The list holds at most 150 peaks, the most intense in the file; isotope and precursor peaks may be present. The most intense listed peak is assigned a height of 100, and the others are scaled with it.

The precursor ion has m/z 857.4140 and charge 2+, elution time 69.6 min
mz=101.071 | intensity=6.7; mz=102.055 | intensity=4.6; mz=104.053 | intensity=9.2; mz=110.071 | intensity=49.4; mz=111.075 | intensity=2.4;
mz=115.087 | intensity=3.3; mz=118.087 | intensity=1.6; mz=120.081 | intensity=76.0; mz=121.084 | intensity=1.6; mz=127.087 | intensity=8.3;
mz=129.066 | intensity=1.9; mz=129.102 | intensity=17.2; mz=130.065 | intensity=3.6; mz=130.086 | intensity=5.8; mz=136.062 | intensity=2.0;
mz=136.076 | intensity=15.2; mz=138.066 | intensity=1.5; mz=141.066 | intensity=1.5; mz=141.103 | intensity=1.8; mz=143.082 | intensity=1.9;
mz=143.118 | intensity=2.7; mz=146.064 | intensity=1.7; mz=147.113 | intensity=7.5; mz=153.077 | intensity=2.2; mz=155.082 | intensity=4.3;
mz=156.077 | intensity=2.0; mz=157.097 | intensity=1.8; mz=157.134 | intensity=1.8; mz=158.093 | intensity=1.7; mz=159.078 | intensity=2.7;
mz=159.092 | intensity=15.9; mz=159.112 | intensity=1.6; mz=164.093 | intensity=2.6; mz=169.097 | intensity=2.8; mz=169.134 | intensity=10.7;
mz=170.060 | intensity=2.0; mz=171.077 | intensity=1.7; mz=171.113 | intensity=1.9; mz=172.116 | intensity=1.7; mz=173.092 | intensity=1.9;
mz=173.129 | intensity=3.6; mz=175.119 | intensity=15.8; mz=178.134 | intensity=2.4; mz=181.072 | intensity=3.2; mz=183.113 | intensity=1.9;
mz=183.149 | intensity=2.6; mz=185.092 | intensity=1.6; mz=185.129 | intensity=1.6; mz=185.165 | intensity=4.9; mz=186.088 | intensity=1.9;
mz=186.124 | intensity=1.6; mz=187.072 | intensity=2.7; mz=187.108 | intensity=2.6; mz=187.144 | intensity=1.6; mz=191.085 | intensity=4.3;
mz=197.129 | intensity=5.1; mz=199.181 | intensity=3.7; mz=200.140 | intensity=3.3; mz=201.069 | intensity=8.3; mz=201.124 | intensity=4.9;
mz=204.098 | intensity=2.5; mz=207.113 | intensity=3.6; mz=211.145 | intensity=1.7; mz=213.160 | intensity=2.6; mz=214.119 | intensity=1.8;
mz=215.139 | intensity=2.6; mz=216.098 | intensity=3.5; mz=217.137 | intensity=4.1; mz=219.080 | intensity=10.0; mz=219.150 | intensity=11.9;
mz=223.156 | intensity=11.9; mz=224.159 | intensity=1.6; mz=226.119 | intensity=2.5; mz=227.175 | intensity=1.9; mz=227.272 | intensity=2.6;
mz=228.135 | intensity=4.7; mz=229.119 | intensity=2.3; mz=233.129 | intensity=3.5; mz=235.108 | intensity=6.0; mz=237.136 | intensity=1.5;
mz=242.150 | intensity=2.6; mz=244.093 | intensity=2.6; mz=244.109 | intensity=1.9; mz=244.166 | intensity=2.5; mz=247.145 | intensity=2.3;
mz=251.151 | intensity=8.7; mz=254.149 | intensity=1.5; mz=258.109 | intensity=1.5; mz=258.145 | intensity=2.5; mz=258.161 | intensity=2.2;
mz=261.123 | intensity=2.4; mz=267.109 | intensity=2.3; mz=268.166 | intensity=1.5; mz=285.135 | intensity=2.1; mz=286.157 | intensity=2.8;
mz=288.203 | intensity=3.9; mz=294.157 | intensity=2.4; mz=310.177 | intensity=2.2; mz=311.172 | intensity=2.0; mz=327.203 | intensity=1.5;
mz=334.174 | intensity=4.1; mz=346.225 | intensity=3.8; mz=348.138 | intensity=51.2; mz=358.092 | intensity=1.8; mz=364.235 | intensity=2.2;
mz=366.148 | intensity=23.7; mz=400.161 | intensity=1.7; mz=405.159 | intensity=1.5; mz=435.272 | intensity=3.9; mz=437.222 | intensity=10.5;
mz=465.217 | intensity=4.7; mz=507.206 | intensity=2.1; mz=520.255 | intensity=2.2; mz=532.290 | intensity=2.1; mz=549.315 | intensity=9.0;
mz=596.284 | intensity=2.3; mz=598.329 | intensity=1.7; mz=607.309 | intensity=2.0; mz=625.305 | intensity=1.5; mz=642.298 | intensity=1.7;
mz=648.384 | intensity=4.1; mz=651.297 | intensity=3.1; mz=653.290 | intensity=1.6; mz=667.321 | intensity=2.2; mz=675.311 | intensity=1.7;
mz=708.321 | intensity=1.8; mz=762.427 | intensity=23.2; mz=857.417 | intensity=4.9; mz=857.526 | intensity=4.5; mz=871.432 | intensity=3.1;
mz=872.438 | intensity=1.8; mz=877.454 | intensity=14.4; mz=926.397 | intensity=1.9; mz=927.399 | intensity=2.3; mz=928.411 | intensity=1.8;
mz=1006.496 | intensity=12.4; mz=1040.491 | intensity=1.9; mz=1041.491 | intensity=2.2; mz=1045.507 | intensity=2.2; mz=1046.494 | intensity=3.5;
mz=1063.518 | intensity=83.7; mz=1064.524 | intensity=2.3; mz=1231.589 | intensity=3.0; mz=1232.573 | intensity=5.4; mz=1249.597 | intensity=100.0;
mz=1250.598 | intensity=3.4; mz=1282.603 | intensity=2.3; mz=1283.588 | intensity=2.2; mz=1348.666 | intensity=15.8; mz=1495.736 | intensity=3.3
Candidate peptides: {"MSFVWGEDNVNFLR": "fairly confident"}
Chemical formula: C78H112N20O22S | Calculated monoisotopic mass: 1712.7981 Da | Mass error: +9.0 ppm | Share of listed intensity explained: 62% | Bonds covered: 12 of 13 | Peptide ends: one end was not made by the enzyme
Marked peaks:
175.119  y1
288.203  y2
435.272  y3
549.315  y4
648.384  y5
762.427  y6
877.454  y7
1006.496  y8
1063.518  y9
1249.597  y10
625.305  y10^2
1348.666  y11
1495.736  y12
219.080  b2
366.148  b3
465.217  b4
651.297  b5
708.321  b6
158.093  y1-NH3
532.290  y4-NH3
1045.507  y9-H2O
1046.494  y9-NH3
1231.589  y10-H2O
1232.573  y10-NH3
201.069  b2-H2O
348.138  b3-H2O
191.085  a2
437.222  a4
159.078  internal-GE-CO
186.124  internal-NV-CO
187.072  internal-GE
207.113  internal-SF-CO
214.119  internal-NV
219.150  internal-FV-CO
235.108  internal-SF
244.109  internal-WG
247.145  internal-FV
258.161  internal-VW-CO
286.157  internal-VW
334.174  internal-SFV
520.255  internal-SFVW
102.055  immonium E
104.053  immonium M
120.081  immonium F
159.092  immonium W
121.084  immonium F iso1
1064.524  y9 iso1
1250.598  y10 iso1

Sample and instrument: Proteins were subjected to digestion with trypsin. How were the ions fragmented? By HCD.